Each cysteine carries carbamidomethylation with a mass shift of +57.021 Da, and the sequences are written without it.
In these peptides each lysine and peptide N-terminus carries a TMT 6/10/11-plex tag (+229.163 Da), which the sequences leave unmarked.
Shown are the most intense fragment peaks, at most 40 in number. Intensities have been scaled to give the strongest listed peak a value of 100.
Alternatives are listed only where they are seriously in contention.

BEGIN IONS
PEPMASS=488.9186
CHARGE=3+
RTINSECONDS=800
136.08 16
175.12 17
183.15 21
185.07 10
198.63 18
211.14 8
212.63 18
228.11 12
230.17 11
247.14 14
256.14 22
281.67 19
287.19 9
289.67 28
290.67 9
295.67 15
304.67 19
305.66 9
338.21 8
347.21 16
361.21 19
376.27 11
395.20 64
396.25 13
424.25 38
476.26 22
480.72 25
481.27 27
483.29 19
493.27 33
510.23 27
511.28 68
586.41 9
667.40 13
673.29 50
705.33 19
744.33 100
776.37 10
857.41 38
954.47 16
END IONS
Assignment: GHSPLAYDYGR
Assignment confidence: confident
Mods: only the fixed ones; Elemental formula: C63[13C]4H98N17[15N]O19; Calculated mass: 1463.7360 Da; Matched intensity: 71%; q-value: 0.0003; Protein match: Uncharacterized protein (CTHT_0006400, G0RYE4); Protein positions: 235-245; Order not fixed by the main ion series: Y9-G10
Annotation: 175.12 -> y1+ +R; 395.20 -> y3+ +YG; 510.23 -> y4+ +D; 673.29 -> y5+ +Y; 744.33 -> y6+ +A; 857.41 -> y7+ +L; 954.47 -> y8+ +P; 287.19 -> b1+ +G; 424.25 -> b2+ +H; 212.63 -> b2++; 511.28 -> b3+ +S; 256.14 -> b3++; 304.67 -> b4++ +P; 361.21 -> b5++ +L; 493.27 -> b3-H2O+; 247.14 -> b3-H2O++; 295.67 -> b4-H2O++; 396.25 -> a2+; 483.29 -> a3+; 183.15 -> int. PL-CO; 211.14 -> int. PL; 136.08 -> imm Y; 230.17 -> intact tag

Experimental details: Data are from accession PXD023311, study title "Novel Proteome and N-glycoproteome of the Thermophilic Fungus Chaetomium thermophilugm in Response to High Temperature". The sample was sourced from Thermochaetoides thermophila. Sample details: strain: CGMCC 3.17990; material: mycelium; medium: CCM medium; time: 3 days growth; temperature: 30, 50 and 55 °C mixed in one TMT set; fraction: 4. The peptides come from proteins digested with trypsin. Peptides were fragmented with HCD and the spectra were recorded on Q Exactive Plus.